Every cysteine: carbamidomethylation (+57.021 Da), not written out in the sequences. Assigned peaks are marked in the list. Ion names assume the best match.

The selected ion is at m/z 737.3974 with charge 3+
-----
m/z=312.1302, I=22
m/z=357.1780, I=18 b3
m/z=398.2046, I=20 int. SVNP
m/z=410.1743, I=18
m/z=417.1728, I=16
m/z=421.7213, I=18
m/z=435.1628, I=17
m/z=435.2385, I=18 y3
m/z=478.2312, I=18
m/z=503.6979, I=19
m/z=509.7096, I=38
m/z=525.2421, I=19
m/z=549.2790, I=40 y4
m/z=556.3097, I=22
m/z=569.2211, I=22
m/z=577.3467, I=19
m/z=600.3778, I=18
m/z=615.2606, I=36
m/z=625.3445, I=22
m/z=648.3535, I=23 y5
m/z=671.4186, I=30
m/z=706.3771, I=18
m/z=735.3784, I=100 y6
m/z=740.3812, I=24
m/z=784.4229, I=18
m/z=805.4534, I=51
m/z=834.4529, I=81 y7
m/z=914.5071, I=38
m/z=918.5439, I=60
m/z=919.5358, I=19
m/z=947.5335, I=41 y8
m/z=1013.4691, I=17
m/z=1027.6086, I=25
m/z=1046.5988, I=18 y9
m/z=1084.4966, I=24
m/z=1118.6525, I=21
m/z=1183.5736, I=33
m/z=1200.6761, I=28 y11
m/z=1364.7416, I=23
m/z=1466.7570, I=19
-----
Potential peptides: {"ENLIYTYIGPVLVSVNPYR": "very strong"}
Intensity explained: 34%
Backbone bonds with an ion: 9 of 18
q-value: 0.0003
Protein match: Unconventional myosin-Ic (MYO1C, O00159)
Position in protein: 73-91
Residues whose order the peaks leave open: E1-L3, I4-I8, G9-P10, P17-R19

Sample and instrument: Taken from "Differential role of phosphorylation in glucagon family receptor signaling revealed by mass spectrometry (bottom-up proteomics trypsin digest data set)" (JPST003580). The origin of the sample is Homo sapiens. Recorded for this sample: strain: FreeStyle 293-F; material: cells; treatment: vehicle (DMSO); time: 10 min. Digestion enzyme: trypsin.